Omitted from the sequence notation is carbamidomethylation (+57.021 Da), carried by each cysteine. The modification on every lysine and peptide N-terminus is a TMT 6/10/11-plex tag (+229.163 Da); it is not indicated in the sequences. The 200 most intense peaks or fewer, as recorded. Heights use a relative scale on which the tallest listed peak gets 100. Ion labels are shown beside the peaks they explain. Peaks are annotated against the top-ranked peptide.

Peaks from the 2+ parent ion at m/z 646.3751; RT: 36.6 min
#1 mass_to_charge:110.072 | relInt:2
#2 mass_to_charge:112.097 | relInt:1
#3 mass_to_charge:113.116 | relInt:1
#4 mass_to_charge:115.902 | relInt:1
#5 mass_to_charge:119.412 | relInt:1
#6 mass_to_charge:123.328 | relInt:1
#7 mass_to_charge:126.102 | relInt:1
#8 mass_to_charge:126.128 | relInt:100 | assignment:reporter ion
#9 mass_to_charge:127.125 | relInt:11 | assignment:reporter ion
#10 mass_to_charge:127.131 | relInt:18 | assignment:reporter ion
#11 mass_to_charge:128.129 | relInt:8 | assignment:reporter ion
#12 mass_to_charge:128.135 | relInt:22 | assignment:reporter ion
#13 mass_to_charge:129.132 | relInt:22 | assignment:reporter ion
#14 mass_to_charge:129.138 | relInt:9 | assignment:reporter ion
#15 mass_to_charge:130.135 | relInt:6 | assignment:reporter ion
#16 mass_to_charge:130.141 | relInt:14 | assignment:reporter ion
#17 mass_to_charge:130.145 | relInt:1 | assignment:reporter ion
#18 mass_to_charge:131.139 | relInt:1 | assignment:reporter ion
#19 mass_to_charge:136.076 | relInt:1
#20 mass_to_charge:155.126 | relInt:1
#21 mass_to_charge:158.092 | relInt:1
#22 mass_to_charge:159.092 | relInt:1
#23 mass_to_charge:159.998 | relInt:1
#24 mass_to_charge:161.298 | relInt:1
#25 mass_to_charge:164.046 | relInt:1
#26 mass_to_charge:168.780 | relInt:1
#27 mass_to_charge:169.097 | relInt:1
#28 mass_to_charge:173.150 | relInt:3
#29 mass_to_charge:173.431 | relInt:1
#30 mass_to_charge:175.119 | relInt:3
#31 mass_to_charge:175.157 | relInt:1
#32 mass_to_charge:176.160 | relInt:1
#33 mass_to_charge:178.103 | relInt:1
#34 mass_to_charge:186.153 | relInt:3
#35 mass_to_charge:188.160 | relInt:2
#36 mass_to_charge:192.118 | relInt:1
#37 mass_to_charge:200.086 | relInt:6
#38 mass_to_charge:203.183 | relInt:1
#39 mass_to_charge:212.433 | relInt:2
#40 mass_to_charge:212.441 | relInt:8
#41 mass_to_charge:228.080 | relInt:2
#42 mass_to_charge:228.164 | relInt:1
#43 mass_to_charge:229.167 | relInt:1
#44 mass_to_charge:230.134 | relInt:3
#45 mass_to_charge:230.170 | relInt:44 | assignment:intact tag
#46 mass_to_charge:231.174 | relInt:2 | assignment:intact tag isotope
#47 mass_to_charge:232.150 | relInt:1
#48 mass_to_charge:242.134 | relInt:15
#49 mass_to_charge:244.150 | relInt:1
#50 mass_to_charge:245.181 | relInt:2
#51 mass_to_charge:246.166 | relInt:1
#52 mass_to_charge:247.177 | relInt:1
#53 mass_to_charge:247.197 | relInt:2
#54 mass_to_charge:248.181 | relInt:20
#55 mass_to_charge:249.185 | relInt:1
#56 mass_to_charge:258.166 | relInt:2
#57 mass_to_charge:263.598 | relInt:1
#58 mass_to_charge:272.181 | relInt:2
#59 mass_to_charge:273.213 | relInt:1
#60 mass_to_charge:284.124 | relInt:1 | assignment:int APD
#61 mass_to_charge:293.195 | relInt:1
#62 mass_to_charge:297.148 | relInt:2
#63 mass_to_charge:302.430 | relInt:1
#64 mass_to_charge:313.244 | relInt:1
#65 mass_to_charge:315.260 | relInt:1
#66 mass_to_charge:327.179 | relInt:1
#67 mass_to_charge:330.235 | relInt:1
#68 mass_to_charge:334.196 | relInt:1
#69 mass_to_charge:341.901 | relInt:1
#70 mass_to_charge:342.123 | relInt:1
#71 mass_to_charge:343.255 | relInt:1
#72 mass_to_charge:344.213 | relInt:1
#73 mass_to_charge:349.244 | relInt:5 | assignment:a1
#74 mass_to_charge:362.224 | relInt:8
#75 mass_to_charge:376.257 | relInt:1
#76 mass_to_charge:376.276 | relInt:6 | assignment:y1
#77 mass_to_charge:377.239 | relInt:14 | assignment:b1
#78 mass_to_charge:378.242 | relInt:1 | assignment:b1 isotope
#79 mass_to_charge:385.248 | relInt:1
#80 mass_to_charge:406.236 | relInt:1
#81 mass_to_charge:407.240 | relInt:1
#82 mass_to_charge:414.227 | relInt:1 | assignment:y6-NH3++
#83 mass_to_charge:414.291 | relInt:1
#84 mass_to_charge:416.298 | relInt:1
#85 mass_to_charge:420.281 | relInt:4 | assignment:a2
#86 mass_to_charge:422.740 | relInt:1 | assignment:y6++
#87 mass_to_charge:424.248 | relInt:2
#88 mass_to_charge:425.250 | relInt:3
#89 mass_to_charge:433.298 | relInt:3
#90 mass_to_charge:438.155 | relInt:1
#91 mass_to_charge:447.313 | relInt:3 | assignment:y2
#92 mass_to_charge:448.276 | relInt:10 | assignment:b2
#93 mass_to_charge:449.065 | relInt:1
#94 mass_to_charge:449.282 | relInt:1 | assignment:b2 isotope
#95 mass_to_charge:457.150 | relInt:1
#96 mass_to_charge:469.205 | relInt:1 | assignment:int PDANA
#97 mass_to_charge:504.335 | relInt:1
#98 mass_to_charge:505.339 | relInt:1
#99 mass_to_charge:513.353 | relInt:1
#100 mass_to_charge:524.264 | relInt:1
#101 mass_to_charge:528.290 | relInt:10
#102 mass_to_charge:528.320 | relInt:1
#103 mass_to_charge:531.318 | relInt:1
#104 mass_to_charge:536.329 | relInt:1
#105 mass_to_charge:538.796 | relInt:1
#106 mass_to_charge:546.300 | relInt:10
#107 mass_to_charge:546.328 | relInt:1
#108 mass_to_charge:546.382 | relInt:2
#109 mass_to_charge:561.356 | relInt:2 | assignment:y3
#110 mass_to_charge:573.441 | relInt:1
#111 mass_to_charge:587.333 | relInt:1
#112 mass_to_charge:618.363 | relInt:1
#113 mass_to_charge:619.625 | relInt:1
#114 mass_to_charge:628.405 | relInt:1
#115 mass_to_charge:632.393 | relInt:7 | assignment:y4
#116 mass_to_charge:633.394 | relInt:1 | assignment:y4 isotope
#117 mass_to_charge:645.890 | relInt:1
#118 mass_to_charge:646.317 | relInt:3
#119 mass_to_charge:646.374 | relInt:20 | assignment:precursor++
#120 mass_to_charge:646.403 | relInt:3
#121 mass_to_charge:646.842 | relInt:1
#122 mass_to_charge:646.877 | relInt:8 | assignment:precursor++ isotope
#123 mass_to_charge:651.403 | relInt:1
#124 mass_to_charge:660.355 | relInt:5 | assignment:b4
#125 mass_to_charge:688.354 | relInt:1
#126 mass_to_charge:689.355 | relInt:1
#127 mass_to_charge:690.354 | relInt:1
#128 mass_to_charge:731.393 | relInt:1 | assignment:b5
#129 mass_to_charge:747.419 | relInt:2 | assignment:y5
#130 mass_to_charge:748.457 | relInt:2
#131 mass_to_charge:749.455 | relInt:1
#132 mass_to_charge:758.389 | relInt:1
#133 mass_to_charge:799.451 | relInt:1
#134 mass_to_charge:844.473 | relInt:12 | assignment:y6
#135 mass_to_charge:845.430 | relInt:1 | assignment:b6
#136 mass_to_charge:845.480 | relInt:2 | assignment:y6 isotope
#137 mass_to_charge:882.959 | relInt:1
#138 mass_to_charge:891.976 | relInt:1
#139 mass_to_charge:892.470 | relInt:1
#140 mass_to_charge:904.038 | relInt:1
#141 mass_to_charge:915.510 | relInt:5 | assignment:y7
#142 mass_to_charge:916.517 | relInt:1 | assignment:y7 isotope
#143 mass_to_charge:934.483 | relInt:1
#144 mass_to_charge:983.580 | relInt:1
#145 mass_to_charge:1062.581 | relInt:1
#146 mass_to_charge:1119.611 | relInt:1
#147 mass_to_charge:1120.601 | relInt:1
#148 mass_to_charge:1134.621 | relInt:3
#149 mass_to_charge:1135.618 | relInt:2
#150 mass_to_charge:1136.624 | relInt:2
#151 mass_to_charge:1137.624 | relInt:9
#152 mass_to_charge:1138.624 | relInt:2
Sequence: FAPDANAK [almost certain]
PTMs: only the fixed ones
Precursor mass error: +1.4 ppm
Bond coverage: 7 of 7
Measured neutral mass: 1290.736 Da
Residues whose order the peaks leave open: none

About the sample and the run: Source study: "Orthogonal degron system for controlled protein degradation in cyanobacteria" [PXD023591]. The sample was taken from Synechococcus elongatus PCC 7942 = FACHB-805. Protease used: trypsin.